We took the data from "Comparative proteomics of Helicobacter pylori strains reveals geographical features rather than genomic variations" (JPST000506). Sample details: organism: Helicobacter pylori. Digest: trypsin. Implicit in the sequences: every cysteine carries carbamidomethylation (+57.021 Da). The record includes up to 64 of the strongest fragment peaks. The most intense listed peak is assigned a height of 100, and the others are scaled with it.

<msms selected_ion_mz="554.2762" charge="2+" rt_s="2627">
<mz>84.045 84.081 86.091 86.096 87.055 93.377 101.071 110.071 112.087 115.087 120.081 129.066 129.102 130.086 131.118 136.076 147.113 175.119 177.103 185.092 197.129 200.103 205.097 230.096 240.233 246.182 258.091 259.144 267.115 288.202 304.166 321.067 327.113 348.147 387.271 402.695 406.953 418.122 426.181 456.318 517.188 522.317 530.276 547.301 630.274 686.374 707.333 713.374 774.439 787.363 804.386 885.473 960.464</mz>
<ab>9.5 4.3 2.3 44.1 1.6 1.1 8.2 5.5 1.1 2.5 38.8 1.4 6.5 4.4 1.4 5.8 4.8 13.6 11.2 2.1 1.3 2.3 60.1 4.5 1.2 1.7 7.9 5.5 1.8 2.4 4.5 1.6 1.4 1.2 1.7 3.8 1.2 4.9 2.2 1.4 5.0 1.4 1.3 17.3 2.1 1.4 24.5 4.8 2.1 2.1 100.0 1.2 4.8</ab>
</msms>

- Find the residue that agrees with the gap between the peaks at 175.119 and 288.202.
  Observed 113.083, residue mass 113.084, matched to leucine or isoleucine (L/I).

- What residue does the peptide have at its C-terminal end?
  Arginine (R).

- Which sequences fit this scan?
  FGVPCCVLR, 99%

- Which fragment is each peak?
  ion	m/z
imm L/I	86.10
imm R-NH3	112.09
imm F	120.08
y1	175.12
a2	177.10
internal VP	197.13
b2	205.10
internal PC-CO	230.10
internal PC	258.09
y2	288.20
b3	304.17
internal CC	321.07
y3	387.27
y6^2	402.70
internal PCC	418.12
internal VPCC	517.19
y4-NH3	530.28
y4	547.30
internal PCCVL	630.27
y5	707.33
y6-NH3	787.36
y6	804.39

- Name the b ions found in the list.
  b2 and b3.